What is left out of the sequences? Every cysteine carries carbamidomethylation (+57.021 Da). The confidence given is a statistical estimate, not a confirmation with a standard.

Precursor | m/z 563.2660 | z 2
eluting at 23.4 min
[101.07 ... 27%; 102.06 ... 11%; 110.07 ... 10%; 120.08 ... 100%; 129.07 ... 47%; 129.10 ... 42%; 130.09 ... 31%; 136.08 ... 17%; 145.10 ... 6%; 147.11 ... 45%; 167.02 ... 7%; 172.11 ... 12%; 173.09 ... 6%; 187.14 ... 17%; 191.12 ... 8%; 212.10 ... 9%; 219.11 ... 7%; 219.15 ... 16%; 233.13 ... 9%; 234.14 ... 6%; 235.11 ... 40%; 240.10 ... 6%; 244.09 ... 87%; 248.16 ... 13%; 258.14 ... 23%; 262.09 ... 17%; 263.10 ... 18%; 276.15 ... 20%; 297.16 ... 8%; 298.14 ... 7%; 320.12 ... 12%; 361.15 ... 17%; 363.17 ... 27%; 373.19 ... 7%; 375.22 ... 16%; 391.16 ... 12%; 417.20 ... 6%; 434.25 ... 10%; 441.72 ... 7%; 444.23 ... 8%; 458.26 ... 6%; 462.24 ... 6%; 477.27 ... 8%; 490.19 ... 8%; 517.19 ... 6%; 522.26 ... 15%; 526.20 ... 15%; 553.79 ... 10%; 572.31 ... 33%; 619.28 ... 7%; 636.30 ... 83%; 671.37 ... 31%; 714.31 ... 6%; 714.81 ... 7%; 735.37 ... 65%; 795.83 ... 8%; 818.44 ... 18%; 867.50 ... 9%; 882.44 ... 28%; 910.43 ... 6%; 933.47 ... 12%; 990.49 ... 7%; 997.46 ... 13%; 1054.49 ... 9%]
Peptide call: AGDFVNM[Oxidation]VEK
P(correct): 99%
Runners-up: none
Modifications: oxidation on M7
Chemical formula: C48H76N12O17S
Precursor mass error: +0.2 ppm
Explained intensity: 77%
Precursor neutral mass: 1124.517 Da
Residues whose order the peaks leave open: none
Interpreted peaks: 101.07 -> a2 | 102.06 -> imm. E | 120.08 -> imm. F | 129.07 -> b2 | 129.10 -> y1-H2O | 130.09 -> y1-NH3 | 147.11 -> y1 | 235.11 -> internal-DF-CO | 244.09 -> b3 | 258.14 -> y2-H2O | 262.09 -> internal-NM[Oxidation] | 263.10 -> internal-DF | 276.15 -> y2 | 320.12 -> internal-GDF | 361.15 -> internal-VNM[Oxidation] | 363.17 -> a4 | 375.22 -> y3 | 391.16 -> b4 | 441.72 -> y7^2 | 458.26 -> y4-CH4SO | 522.26 -> y4 | 572.31 -> y5-CH4SO | 619.28 -> y5-NH3 | 636.30 -> y5 | 671.37 -> y6-CH4SO | 735.37 -> y6 | 818.44 -> y7-CH4SO | 882.44 -> y7 | 933.47 -> y8-CH4SO | 990.49 -> y9-CH4SO | 997.46 -> y8 | 1054.49 -> y9

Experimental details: This sample is of Homo sapiens origin. The sample: method: Q Exactive, LC-MS/MS. Fragment ions were generated by HCD.